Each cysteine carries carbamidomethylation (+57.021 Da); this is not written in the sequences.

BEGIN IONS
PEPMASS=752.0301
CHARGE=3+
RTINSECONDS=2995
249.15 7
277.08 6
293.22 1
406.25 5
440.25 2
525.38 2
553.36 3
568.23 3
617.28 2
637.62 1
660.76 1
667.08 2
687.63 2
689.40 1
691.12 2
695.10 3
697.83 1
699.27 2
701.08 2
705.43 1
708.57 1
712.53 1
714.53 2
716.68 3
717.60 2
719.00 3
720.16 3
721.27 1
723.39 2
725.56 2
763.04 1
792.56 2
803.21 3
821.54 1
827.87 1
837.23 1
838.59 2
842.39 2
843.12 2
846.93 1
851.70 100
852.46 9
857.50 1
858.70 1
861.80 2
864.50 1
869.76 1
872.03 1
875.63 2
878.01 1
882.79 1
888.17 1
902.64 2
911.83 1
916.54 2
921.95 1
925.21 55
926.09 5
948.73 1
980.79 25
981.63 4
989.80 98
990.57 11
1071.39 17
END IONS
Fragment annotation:
y13++	803.21
y14++	851.70
y14+++	568.23
y15++	925.21
y15+++	617.28
y16++	989.80
y17++	1071.39
b2	277.08
b3	406.25
b4	553.36
y16-H2O++	980.79
a2	249.15
a4	525.38
Hits:
1. IYEFPET(+27.99)DDEEENKLVKK (30%)
Measured neutral mass: 2253.068 Da

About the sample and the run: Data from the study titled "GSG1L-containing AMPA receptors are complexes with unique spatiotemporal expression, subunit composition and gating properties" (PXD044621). The specimen is from Rattus norvegicus. The sample: material: brain membranes; extract: affinity purified protein complexes, in-gel tryptic digest. The enzyme used for digestion was trypsin. Note that the instrument was LTQ Orbitrap Elite. MS2 resolution: low (0.5 m/z tolerance).